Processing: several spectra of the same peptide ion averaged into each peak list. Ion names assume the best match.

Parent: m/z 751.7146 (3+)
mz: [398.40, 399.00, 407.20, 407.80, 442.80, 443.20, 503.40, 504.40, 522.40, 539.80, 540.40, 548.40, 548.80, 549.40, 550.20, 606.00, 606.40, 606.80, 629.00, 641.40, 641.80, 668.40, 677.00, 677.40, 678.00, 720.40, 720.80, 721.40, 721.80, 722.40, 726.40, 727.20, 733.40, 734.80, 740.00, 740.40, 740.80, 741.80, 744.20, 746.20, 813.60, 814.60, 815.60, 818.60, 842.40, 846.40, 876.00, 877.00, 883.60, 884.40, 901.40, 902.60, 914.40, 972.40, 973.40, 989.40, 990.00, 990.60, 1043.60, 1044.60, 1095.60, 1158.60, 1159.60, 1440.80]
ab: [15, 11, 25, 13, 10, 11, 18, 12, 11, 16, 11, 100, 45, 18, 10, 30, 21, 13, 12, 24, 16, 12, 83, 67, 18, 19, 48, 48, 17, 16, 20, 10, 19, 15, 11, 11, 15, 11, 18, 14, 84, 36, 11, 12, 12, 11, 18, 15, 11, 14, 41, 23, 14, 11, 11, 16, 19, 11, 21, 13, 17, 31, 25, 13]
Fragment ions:
442.80: y8^2
503.40: y4
522.40: b11^2
548.40: y10^2
606.00: y11^2
641.40: y12^2
677.00: y13^2
720.80: b15^2
726.40: y14^2
813.60: y7
814.60: y7 isotope
876.00: b18^2
883.60: b9-18
901.40: b9
902.60: b9 isotope
972.40: b10
1043.60: b11
1044.60: b11 isotope
1095.60: y10
1158.60: b12
1159.60: b12 isotope
1440.80: b15
Hits:
1) EALLGSC(cam)AVAADPNAPNVQVTR (90%)
Modified residues: carbamidomethylation on C7 | Molecular formula: C94H157N29O33S | Explained intensity: 49% | Cleavages seen: 8 of 21

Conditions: Material from Danio rerio was analysed. Fragmented using CID. Fragments were measured at unit resolution, so match them within 0.5 m/z.